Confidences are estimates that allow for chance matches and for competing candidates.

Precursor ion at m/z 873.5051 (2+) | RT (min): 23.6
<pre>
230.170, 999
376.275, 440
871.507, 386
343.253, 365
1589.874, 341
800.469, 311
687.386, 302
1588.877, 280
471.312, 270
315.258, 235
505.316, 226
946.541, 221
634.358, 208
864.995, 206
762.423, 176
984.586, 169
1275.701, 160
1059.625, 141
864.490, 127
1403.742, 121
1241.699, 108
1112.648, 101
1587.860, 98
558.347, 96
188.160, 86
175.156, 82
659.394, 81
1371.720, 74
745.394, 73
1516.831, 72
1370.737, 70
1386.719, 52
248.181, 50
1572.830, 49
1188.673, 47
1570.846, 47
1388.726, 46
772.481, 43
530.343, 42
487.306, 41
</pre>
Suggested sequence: [TMT6plex]-LQSELALQEEK[TMT6plex]
Confidence: very high, 99%
Mods: a TMT 6/10/11-plex tag on the N-terminus and a TMT 6/10/11-plex tag on K11
Chemical formula: C71[13C]8H134N16[15N]2O25
Mass error: -1.2 ppm
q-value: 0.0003
Protein's organism: Gallus gallus
Explained peaks: intact tag 230.170; y1 376.275; b6 871.507; b1 343.253; b5 800.469; b4 687.386; b2 471.312; a1 315.258; y2 505.316; y6 946.541; y3 634.358; prec-17^2 864.995; y4 762.423; b7 984.586; y9 1275.701; y7 1059.625; prec-18^2 864.490; y10 1403.742; b9 1241.699; b8 1112.648; b3 558.347; a4 659.394; y4-17 745.394; b10 1370.737; y10-17 1386.719; y8 1188.673; a5 772.481; a3 530.343; y2-18 487.306

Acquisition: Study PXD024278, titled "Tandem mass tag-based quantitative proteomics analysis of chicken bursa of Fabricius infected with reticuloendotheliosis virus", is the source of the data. organism=Gallus gallus. The sample was digested using trypsin. The mass spectrometer used was Q Exactive Plus, with HCD as the fragmentation method.